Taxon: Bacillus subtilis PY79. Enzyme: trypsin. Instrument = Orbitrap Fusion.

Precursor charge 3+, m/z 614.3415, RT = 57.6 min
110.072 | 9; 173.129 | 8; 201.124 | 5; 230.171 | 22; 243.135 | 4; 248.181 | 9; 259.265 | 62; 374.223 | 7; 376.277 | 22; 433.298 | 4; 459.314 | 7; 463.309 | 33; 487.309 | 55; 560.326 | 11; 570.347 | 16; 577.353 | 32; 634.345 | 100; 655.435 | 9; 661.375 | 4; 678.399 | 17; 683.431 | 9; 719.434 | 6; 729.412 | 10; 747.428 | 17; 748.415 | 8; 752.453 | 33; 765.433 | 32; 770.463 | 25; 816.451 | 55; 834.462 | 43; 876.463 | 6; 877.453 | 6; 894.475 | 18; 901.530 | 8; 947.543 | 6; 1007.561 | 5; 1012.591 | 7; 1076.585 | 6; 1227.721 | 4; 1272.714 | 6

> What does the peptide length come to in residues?
Peptide length = 13 residues.

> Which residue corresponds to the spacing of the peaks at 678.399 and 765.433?
Measured gap 87.034 versus residue mass 87.032: a match to serine (S).

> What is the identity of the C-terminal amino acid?
K, that is, lysine.

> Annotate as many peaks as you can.
internal SL-CO 173.129, internal SL 201.124, tag ion 230.171, internal LE 243.135, b(2) 374.223, y(1) 376.277, a(3) 459.314, y(2) 463.309, b(3) 487.309, y(3)-NH3 560.326, b(4)-CH4SO 570.347, y(3) 577.353, b(4) 634.345, y(4)-NH3 661.375, y(4) 678.399, b(5)-CH4SO 683.431, a(5) 719.434, b(5)-H2O 729.412, b(5) 747.428, y(5) 765.433, b(6)-CH4SO 770.463, b(6)-H2O 816.451, b(6) 834.462, y(6)-H2O 876.463, y(6)-NH3 877.453, y(6) 894.475, b(7) 947.543, y(7) 1007.561, b(8)-CH4SO 1012.591, b(8) 1076.585

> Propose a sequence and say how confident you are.
(+229.16)-GSLM(+15.99)LSLESTNSK(+229.16)
Estimated confidence: 99%

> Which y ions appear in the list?
y1, y2, y3, y4, y5, y6 and y7.

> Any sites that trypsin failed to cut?
None present.

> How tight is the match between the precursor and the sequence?
The expected m/z is 614.3412, making the error +0.5 ppm.